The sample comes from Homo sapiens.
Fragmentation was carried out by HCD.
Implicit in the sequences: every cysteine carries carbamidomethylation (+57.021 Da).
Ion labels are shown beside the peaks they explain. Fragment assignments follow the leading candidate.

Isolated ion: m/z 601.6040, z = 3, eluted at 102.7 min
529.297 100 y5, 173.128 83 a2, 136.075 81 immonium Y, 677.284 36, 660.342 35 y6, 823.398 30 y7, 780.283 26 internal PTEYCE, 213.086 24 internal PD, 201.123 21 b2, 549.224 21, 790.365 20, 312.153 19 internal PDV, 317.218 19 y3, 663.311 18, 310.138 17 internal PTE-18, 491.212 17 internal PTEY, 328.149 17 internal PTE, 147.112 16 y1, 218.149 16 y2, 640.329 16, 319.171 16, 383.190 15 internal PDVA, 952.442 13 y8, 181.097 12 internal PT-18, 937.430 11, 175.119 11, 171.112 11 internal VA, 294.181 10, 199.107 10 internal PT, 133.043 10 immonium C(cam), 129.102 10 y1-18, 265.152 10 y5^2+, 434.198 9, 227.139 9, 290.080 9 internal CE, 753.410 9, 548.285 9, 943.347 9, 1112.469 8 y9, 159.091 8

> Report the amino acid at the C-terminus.
K, lysine.

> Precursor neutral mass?
First m/z − 1.00728, then × 3: 1801.790 Da.

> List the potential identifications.
SLPTEYCEYMPDVAK
Conf.: very strong, 99%